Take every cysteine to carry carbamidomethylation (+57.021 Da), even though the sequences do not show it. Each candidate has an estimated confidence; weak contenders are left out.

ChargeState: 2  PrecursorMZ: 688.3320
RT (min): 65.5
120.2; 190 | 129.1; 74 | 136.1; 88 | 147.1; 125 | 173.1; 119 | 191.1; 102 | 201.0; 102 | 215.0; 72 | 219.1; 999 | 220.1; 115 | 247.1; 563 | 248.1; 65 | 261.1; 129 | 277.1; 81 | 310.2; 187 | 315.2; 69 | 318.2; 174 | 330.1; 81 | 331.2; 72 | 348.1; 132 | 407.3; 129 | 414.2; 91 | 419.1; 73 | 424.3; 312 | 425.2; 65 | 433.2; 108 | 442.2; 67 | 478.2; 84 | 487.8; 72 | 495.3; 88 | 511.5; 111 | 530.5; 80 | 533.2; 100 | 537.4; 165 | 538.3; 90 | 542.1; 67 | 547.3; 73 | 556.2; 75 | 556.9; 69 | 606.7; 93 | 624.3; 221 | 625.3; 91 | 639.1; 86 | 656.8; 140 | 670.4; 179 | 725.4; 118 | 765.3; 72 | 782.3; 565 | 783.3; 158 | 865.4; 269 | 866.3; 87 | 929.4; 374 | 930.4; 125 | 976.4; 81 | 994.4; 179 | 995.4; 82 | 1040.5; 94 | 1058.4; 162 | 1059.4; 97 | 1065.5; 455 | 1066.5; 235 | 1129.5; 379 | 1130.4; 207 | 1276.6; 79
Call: VFAEM[+15.9949]GTSLNYK (99%)
Mods: oxidation on M5
Molecular formula: C61H94N14O20S
Precursor error: +0.4 ppm
Share of listed intensity explained: 59%
Cleavages seen: 11 of 11
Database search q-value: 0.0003
Source protein: Pyruvate, phosphate dikinase, chloroplastic (LOC101267346, A0A3Q7EHY3)
Organism: Solanum lycopersicum
Neutral mass: 1374.649 Da
Order not fixed by the main ion series: none
Fragment annotation:
120.2 imm F
129.1 y1-H2O
136.1 imm Y
147.1 y1
219.1 a2
247.1 b2
310.2 y2
318.2 b3
407.3 y3-NH3
419.1 a4
424.3 y3
425.2 y3 13C
537.4 y4
556.2 y10-H2O^2
624.3 y5
625.3 y5 13C
725.4 y6
765.3 y7-NH3
782.3 y7
783.3 y7 13C
929.4 y8
930.4 y8 13C
1040.5 y9-H2O
1058.4 y9
1059.4 y9 13C
1129.5 y10
1130.4 y10 13C
1276.6 y11

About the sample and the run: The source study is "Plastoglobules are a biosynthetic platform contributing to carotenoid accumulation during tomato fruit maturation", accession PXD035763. Organism of origin: Solanum lycopersicum. Plastoglobules isolated by sucrose gradient flotation, acetone precipitated, miST digestion with LysC/trypsin, SCX cleanup, nanoLC-MS/MS on Orbitrap Exploris 480. Sample conditions: strain: Micro-Tom; material: fruit plastoglobules. Protease: trypsin. Measurements were performed with Orbitrap Exploris 480 as the instrument. Fragments were measured at unit resolution, so match them within 0.5 m/z.